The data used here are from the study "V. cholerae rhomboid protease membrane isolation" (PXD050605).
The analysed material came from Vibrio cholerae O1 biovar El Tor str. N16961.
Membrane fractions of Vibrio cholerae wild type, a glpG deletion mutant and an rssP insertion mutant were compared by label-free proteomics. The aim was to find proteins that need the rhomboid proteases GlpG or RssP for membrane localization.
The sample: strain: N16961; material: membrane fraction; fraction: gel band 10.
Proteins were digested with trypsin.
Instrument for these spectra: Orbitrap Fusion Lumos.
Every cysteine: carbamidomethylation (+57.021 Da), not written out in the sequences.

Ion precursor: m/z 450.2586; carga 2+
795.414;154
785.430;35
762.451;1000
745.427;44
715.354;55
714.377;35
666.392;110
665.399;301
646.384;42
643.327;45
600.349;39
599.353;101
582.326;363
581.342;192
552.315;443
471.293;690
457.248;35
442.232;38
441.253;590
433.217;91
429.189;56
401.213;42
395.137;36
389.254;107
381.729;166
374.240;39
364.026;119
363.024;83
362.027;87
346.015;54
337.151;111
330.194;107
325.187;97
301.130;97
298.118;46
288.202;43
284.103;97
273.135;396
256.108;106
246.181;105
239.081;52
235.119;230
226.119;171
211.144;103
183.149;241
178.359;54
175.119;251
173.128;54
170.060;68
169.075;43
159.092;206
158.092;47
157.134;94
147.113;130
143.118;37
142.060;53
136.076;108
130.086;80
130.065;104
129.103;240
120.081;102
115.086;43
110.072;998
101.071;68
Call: HPIYTIR
Conf.: near certain
Chemical formula: C42H66N12O10
Mass error: +0.2 ppm
Matched intensity: 48%
Protein match: Uncharacterized protein (VC_A0286, Q9KMN8)
Position in protein: 60-66
Neutral mass: 898.503 Da
Order taken from the database: none
Fragment annotation:
y1 +R	175.12
y2 +I	288.20
y3 +T	389.25
y4 +Y	552.32
y5 +I	665.40
y6 +P	762.45
y6^2+	381.73
b2 +HP	235.12
y1-NH3	158.09
y6-NH3	745.43
b3-H2O	330.19
precursor-H2O^2+	441.25
PI-CO internal	183.15
PI internal	211.14
imm(H)	110.07
imm(Y)	136.08